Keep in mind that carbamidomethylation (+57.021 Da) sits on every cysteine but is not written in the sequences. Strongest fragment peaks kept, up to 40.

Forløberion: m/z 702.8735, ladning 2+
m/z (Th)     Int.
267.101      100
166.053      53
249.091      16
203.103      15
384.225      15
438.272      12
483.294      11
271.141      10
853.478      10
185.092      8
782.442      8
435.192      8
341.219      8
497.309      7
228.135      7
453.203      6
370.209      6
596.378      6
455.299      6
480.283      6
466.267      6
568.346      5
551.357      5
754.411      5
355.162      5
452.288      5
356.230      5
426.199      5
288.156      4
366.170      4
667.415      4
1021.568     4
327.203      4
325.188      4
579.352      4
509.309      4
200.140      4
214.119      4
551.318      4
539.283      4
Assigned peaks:
- y1+, 166.053
- int. NL-CO, 200.140
- y2-CH4SO+, 203.103
- int. VN, 214.119
- int. NL, 228.135
- y2-H2O+, 249.091
- y2+, 267.101
- int. GVN, 271.141
- int. SVT, 288.156
- int. VNL, 327.203
- int. NLL, 341.219
- y3+, 366.170
- b4+, 370.209
- int. GVNL, 384.225
- y4-H2O+, 435.192
- y4+, 453.203
- a5+, 455.299
- b5-NH3+, 466.267
- b5+, 483.294
- b6-NH3+, 579.352
- b6+, 596.378
- b7+, 667.415
- b8+, 782.442
- b9+, 853.478
- b11-H2O+, 1021.568
Candidate: VGVNLLADAVSVTM[+15.9949] - secure
Modified residues: oxidation on M14 | Bond coverage: 10 of 13 | Protein match: Chaperonin homolog Hsp-60, mitochondrial (hsp-60, P50140) | Residues: 33-46 | Protein's organism: Caenorhabditis elegans | Order not shown by the fragments: V1-N4

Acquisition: Species sampled: Caenorhabditis elegans. Sample details: strain: syp-4::ha(ie29); gfp::cosa-1(meIs8); genotype: HA-tagged SYP-4, GFP-tagged COSA-1; material: meiotic nuclei from germline; time: young adult (48 hours after L1); medium: peptone-enriched nematode growth medium with E. coli OP50; treatment: bait: anti-HA antibody (SYP-4::HA); extract: anti-HA immunoprecipitation, in-gel digestion. Enzyme used for proteolysis: chymotrypsin.